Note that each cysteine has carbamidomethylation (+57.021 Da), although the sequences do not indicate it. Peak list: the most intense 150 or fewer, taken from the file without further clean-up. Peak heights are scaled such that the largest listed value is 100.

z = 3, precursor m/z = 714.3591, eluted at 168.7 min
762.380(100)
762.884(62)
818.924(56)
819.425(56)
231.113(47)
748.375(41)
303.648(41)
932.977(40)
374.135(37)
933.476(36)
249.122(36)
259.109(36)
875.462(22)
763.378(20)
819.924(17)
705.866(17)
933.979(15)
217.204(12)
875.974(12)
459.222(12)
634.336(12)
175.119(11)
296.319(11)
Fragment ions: y1 = 175.119, y5 = 634.336, y6 = 748.375, y13++ = 762.380, y14++ = 818.924, y15++ = 875.462, y16++ = 932.977, b2-H2O = 259.109, b3-H2O = 374.135, a2 = 249.122, y13++ isotope = 762.884, y14++ isotope = 819.425, y14++ 2nd isotope = 819.924, y16++ isotope = 933.476, y16++ 2nd isotope = 933.979
Proposed peptide: EFDLLNALVENINQVMTR and a sodium ion in place of a proton (+21.982 Da), position not fixed by the fragments
Est. probability: 40%
Observed mass: 2140.055 Da

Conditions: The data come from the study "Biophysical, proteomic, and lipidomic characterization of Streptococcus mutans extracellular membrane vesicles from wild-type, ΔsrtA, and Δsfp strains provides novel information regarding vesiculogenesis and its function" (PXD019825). In terms of species, the sample is from Streptococcus mutans serotype C. Experimental condition: material: cytoplasmic membrane; medium: Terleckyj defined medium; genotype: srtA deletion. The protease here was trypsin. The spectra were recorded on Q Exactive HF.